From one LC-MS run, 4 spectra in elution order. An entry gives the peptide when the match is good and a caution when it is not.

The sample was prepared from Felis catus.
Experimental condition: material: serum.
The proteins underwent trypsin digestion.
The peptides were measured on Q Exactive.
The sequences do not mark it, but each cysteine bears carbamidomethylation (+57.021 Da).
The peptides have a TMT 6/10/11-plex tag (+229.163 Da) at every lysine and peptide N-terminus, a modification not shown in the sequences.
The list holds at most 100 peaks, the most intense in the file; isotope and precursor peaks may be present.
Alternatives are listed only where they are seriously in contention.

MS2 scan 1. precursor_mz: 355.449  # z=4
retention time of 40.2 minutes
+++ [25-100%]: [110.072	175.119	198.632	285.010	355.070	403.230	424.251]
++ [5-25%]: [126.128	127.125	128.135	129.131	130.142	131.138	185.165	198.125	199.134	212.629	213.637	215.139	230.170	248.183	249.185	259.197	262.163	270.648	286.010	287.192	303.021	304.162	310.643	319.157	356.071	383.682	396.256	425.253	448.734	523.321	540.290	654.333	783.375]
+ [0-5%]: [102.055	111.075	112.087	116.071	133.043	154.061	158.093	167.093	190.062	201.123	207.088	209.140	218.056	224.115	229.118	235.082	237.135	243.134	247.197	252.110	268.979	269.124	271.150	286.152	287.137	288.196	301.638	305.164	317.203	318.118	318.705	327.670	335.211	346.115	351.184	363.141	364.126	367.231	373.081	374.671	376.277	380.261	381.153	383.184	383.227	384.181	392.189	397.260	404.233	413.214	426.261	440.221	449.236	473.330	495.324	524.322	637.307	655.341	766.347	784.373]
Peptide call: GHVLENHVER, 99%
Mods: only the fixed ones
Share of listed intensity explained: 65%
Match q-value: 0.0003
Fragment ions:
| m/z | ion |
|---|---|
| 102.055 | imm(E) |
| 110.072 | imm(H) |
| 111.075 | imm(H) isotope |
| 112.087 | imm(R-NH3) |
| 126.128 | reporter |
| 127.125 | reporter |
| 128.135 | reporter |
| 129.131 | reporter |
| 130.142 | reporter |
| 131.138 | reporter |
| 158.093 | y1-NH3 |
| 175.119 | y1 |
| 201.123 | internal-VE-CO |
| 209.140 | internal-HV-CO |
| 212.629 | b2++ |
| 215.139 | internal-LE-CO |
| 224.115 | internal-NH-CO |
| 229.118 | internal-VE |
| 230.170 | tag ion |
| 237.135 | internal-HV |
| 243.134 | internal-LE |
| 252.110 | internal-NH |
| 259.197 | a1 |
| 262.163 | b3++ |
| 270.648 | y4++ |
| 271.150 | y4++ isotope |
| 286.152 | y2-H2O |
| 287.137 | y2-NH3 |
| 287.192 | b1 |
| 288.196 | b1 isotope |
| 304.162 | y2 |
| 305.164 | y2 isotope |
| 318.705 | b4++ |
| 319.157 | y5-NH3++ |
| 327.670 | y5++ |
| 363.141 | internal-ENH-H2O |
| 381.153 | internal-ENH |
| 383.184 | y6-H2O++ |
| 383.227 | b5++ |
| 383.682 | y6-NH3++ |
| 384.181 | y6-NH3++ isotope |
| 392.189 | y6++ |
| 396.256 | a2 |
| 397.260 | a2 isotope |
| 403.230 | y3 |
| 404.233 | y3 isotope |
| 424.251 | b2 |
| 425.253 | b2 isotope |
| 440.221 | y7-NH3++ |
| 448.734 | y7++ |
| 449.236 | y7++ isotope |
| 495.324 | a3 |
| 523.321 | b3 |
| 524.322 | b3 isotope |
| 540.290 | y4 |
| 637.307 | y5-NH3 |
| 654.333 | y5 |
| 655.341 | y5 isotope |
| 766.347 | y6-NH3 |
| 783.375 | y6 |
| 784.373 | y6 isotope |

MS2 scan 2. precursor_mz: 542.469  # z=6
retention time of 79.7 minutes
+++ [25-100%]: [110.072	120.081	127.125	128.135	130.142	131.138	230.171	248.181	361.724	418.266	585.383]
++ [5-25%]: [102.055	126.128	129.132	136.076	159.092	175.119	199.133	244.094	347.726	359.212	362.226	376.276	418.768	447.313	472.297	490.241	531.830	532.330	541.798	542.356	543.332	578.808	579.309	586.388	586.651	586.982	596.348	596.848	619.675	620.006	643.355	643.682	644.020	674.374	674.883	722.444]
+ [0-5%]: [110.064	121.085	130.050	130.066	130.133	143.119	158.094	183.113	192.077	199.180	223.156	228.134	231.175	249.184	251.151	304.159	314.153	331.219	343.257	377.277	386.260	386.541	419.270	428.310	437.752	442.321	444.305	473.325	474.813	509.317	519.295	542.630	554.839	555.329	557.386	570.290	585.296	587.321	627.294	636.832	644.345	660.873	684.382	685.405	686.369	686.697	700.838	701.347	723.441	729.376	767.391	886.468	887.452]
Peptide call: no reliable match

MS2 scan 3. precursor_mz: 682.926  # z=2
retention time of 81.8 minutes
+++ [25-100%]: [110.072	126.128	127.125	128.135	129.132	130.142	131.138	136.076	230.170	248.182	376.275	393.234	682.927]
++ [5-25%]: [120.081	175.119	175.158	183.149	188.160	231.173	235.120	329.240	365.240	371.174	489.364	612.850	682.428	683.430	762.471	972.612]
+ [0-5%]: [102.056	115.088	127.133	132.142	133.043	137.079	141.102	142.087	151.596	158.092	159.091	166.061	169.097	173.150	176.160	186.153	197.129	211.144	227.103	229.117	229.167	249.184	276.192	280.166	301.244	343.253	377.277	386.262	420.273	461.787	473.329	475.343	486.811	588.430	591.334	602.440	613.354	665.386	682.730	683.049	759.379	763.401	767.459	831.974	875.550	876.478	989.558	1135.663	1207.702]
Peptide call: YPLCIIK, 90%
Mods: only the fixed ones
Share of listed intensity explained: 76%
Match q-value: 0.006
Fragment ions:
| m/z | ion |
|---|---|
| 126.128 | reporter |
| 127.125 | reporter |
| 127.133 | reporter |
| 128.135 | reporter |
| 129.132 | reporter |
| 130.142 | reporter |
| 131.138 | reporter |
| 132.142 | reporter isotope |
| 133.043 | imm(C(cam)) |
| 136.076 | imm(Y) |
| 137.079 | imm(Y) isotope |
| 230.170 | tag ion |
| 231.173 | tag ion isotope |
| 365.240 | a1 |
| 371.174 | internal-PLC |
| 376.275 | y1 |
| 377.277 | y1 isotope |
| 393.234 | b1 |
| 486.811 | y6++ |
| 489.364 | y2 |
| 602.440 | y3 |
| 682.927 | p++ |
| 683.430 | p++ isotope |
| 762.471 | y4 |
| 763.401 | b4 |
| 875.550 | y5 |
| 876.478 | b5 |
| 972.612 | y6 |
| 989.558 | b6 |

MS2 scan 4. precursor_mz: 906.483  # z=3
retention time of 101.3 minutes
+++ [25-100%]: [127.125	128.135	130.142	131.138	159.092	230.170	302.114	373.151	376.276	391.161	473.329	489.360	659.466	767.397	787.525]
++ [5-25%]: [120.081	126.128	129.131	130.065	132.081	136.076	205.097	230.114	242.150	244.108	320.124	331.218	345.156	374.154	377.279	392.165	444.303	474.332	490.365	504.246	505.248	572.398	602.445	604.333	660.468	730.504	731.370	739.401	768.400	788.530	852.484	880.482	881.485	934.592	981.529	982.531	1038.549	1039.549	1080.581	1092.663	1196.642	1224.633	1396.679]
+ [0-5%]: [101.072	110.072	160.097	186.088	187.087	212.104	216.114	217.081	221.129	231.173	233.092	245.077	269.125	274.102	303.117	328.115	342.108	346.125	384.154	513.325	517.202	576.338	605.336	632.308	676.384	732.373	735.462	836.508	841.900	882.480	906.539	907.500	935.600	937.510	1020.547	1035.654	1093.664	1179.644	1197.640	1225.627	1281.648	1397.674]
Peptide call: TLCYITGWGDTQGTFGAGLLK, 99%
Mods: only the fixed ones
Share of listed intensity explained: 66%
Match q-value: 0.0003
Fragment ions:
| m/z | ion |
|---|---|
| 101.072 | imm(Q) |
| 120.081 | imm(F) |
| 126.128 | reporter |
| 127.125 | reporter |
| 128.135 | reporter |
| 129.131 | reporter |
| 130.142 | reporter |
| 131.138 | reporter |
| 136.076 | imm(Y) |
| 159.092 | imm(W) |
| 160.097 | imm(W) isotope |
| 186.088 | internal-QG |
| 205.097 | internal-FG |
| 212.104 | internal-TQ-H2O |
| 216.114 | internal-GW-CO |
| 217.081 | internal-DT |
| 230.114 | internal-TQ |
| 230.170 | tag ion |
| 231.173 | tag ion isotope |
| 242.150 | internal-AGL |
| 244.108 | internal-GW |
| 274.102 | internal-GDT |
| 331.218 | b1 |
| 345.156 | internal-TGW |
| 376.276 | y1 |
| 377.279 | y1 isotope |
| 444.303 | b2 |
| 489.360 | y2 |
| 490.365 | y2 isotope |
| 576.338 | a3 |
| 602.445 | y3 |
| 604.333 | b3 |
| 605.336 | b3 isotope |
| 659.466 | y4 |
| 660.468 | y4 isotope |
| 730.504 | y5 |
| 739.401 | a4 |
| 767.397 | b4 |
| 768.400 | b4 isotope |
| 787.525 | y6 |
| 788.530 | y6 isotope |
| 852.484 | a5 |
| 880.482 | b5 |
| 881.485 | b5 isotope |
| 934.592 | y7 |
| 935.600 | y7 isotope |
| 981.529 | b6 |
| 982.531 | b6 isotope |
| 1020.547 | b7-H2O |
| 1038.549 | b7 |
| 1039.549 | b7 isotope |
| 1092.663 | y9 |
| 1093.664 | y9 isotope |
| 1196.642 | a8 |
| 1197.640 | a8 isotope |
| 1224.633 | b8 |
| 1225.627 | b8 isotope |
| 1281.648 | b9 |
| 1396.679 | b10 |
| 1397.674 | b10 isotope |